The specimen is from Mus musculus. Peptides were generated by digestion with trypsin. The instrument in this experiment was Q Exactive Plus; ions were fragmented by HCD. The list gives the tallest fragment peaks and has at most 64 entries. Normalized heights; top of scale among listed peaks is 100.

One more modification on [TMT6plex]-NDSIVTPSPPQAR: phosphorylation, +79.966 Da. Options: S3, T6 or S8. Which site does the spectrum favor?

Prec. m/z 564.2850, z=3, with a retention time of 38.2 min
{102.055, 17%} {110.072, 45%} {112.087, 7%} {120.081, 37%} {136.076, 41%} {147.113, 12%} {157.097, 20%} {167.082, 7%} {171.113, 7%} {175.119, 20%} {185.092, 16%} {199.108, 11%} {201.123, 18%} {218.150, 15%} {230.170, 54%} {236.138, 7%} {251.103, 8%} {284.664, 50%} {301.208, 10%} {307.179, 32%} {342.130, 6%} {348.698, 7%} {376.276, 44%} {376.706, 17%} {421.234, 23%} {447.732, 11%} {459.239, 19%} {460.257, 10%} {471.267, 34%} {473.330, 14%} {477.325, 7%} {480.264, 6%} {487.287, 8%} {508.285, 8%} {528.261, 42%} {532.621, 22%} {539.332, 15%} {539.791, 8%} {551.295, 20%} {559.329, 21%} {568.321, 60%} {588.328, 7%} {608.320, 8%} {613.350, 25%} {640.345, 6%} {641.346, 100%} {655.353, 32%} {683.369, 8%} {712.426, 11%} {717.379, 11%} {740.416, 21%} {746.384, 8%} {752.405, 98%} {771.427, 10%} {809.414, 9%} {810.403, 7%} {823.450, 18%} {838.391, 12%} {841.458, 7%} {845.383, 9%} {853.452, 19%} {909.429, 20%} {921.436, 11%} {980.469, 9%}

Ion(s) b5 at 838.391 and y8 at 853.452: match for S3, no match for T6. The signal assigned to y6 at 655.353, y7 at 752.405 and y8 at 853.452 is compatible with S3 and not with S8. S3 carries the modification: [TMT6plex]-NDS[Phospho]IVTPSPPQAR.

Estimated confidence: firm
Peak labels:
m/z 112.087: imm(R-NH3)
m/z 157.097: PS-CO internal
m/z 167.082: PS-H2O internal
m/z 171.113: TP-CO internal
m/z 175.119: y1
m/z 185.092: PS internal
m/z 199.108: TP internal
m/z 201.123: VT internal
m/z 230.170: cleaved tag
m/z 236.138: y4 2+
m/z 284.664: y5 2+
m/z 376.706: y7 2+
m/z 459.239: b2
m/z 471.267: y4
m/z 528.261: b3-H3PO4
m/z 551.295: y5-NH3
m/z 568.321: y5
m/z 641.346: b4-H3PO4
m/z 655.353: y6
m/z 740.416: b5-H3PO4
m/z 752.405: y7
m/z 838.391: b5
m/z 841.458: b6-H3PO4
m/z 853.452: y8
m/z 921.436: b6-H2O